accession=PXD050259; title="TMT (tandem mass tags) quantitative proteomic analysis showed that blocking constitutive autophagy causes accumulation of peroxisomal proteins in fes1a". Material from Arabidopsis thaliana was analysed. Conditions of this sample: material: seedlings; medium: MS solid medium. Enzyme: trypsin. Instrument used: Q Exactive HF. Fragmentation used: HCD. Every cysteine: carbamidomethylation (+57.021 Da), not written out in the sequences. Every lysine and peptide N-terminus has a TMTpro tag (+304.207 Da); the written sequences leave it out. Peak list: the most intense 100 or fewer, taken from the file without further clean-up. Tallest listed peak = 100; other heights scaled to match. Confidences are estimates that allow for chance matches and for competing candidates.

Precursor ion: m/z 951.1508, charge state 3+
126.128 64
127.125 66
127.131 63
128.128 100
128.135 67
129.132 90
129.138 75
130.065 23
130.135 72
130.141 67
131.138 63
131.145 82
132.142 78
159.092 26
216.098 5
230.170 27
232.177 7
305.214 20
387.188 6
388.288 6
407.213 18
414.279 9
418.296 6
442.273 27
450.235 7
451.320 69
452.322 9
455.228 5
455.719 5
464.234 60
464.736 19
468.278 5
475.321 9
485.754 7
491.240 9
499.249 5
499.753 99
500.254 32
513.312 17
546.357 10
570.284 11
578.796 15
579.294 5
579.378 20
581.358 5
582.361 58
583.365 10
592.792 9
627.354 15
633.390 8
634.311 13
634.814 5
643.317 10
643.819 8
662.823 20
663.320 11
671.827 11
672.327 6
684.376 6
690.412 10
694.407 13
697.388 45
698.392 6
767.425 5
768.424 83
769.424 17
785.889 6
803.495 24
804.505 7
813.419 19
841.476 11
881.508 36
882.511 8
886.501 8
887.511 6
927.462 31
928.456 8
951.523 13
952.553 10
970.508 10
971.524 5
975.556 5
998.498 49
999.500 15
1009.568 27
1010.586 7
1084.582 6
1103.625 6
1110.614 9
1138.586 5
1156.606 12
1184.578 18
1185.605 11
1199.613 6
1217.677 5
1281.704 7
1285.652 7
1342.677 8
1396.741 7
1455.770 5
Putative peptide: HANGENAWTGIDGNTGAIADMK 99%
Chemical formula: C109[13C]14H193N31[15N]4O40S | Calculated monoisotopic mass: 2850.4216 Da | Error: +3.1 ppm | Matched intensity: 83% | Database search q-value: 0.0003 | Stretches of unproven order: I11-D12, G13-N14, G16-A17
Peaks accounted for:
m/z 126.13: tag reporter
m/z 127.13: tag reporter
m/z 127.13: tag reporter
m/z 128.13: tag reporter
m/z 128.14: tag reporter
m/z 129.13: tag reporter
m/z 129.14: tag reporter
m/z 130.14: tag reporter
m/z 130.14: tag reporter
m/z 131.14: tag reporter
m/z 131.15: tag reporter
m/z 132.14: tag reporter
m/z 159.09: imm(W)
m/z 216.10: int NT
m/z 305.21: tag ion
m/z 387.19: int TGID
m/z 407.21: b5²⁺
m/z 414.28: a1
m/z 442.27: b1
m/z 451.32: y1
m/z 452.32: y1 M+1
m/z 455.23: b6-H2O²⁺
m/z 455.72: b6-NH3²⁺
m/z 464.23: b6²⁺
m/z 464.74: b6²⁺ M+1
m/z 491.24: b7-NH3²⁺
m/z 499.75: b7²⁺
m/z 500.25: b7²⁺ M+1
m/z 513.31: b2
m/z 582.36: y2
m/z 583.37: y2 M+1
m/z 592.79: b8²⁺
m/z 627.35: b3
m/z 634.31: b9-H2O²⁺
m/z 634.81: b9-H2O²⁺ M+1
m/z 643.32: b9²⁺
m/z 643.82: b9²⁺ M+1
m/z 662.82: b10-H2O²⁺
m/z 663.32: b10-H2O²⁺ M+1
m/z 671.83: b10²⁺
m/z 672.33: b10²⁺ M+1
m/z 684.38: b4
m/z 697.39: y3
m/z 698.39: y3 M+1
m/z 768.42: y4
m/z 769.42: y4 M+1
m/z 785.89: b12²⁺
m/z 813.42: b5
m/z 881.51: y5
m/z 882.51: y5 M+1
m/z 927.46: b6
m/z 970.51: a7
m/z 998.50: b7
m/z 999.50: b7 M+1
m/z 1009.57: y7
m/z 1110.61: y8
m/z 1184.58: b8